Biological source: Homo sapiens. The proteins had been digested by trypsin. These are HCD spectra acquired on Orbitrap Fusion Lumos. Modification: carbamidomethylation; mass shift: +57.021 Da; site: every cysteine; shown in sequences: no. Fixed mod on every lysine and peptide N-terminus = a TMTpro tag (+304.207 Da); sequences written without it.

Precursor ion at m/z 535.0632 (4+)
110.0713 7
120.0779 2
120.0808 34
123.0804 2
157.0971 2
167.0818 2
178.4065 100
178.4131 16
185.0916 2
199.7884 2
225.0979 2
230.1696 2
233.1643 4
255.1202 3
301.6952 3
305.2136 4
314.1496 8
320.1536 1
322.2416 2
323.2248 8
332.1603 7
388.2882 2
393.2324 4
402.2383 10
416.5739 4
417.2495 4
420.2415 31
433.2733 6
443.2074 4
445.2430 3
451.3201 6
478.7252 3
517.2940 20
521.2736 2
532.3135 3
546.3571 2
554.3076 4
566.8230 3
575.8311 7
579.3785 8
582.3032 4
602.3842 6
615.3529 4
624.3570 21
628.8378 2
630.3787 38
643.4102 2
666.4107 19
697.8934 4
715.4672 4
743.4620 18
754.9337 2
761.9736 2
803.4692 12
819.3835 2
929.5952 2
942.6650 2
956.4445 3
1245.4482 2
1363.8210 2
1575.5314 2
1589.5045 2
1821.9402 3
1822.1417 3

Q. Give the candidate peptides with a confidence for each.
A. DPILFPSFIHSQK (very strong)

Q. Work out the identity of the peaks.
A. y1 = 451.3201, y2 = 579.3785, y3 = 666.4107, y4 = 803.4692, y4²⁺ = 402.2383, y6²⁺ = 532.3135, y7²⁺ = 575.8311, y8²⁺ = 624.3570, y8³⁺ = 416.5739, y9²⁺ = 697.8934, b1 = 420.2415, b2 = 517.2940, b3 = 630.3787, b4 = 743.4620, y4-H2O²⁺ = 393.2324, y7-H2O²⁺ = 566.8230, y8-H2O²⁺ = 615.3529, a3 = 602.3842, a4 = 715.4672, internal-PS-CO = 157.0971, internal-PS-H2O = 167.0818, internal-PS = 185.0916, internal-HS = 225.0979, internal-FPS-H2O = 314.1496, internal-FPS = 332.1603, internal-LFPS = 445.2430, internal-PSFIH = 582.3032, immonium H = 110.0713, immonium F = 120.0808, tag ion = 305.2136

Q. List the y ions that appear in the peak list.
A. y1, y2, y3, y4, y6, y7, y8 and y9.

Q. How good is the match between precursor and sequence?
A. Calc. m/z 535.0630, error +0.4 ppm.